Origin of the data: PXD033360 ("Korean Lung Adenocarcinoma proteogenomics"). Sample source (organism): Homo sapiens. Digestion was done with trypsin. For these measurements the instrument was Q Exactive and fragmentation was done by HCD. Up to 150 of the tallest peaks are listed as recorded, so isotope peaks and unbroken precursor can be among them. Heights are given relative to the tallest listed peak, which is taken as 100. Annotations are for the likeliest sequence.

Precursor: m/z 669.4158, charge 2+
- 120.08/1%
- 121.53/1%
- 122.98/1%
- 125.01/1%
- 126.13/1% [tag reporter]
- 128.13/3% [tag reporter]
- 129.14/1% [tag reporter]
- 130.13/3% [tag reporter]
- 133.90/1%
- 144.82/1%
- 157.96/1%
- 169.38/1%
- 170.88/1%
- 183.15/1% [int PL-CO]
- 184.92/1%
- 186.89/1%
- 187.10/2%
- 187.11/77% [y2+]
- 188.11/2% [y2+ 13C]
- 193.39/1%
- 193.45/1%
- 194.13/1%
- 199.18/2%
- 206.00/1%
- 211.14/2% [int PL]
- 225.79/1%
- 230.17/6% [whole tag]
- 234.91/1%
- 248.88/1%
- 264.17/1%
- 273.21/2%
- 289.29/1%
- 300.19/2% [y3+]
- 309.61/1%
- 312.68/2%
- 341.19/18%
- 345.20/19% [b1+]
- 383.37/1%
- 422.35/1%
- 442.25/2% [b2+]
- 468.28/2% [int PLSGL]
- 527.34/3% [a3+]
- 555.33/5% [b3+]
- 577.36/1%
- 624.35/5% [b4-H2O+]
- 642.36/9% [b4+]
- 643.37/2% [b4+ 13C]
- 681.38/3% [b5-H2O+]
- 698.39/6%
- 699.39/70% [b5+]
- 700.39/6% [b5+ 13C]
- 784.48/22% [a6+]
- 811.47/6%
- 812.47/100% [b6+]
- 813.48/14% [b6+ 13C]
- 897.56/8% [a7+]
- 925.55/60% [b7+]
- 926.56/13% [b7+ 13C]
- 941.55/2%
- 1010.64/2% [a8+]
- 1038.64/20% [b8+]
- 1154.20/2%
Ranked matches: {"(tmt)-DPLSGLLLLPA": "99%"}
Modifications: a TMT 6/10/11-plex tag on the N-terminus
Calculated mass: 1336.8169 Da
Explained intensity: 87%
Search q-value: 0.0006
Organism: Homo sapiens
Peptide ends: one end was not made by the enzyme
Order not shown by the fragments: P10-A11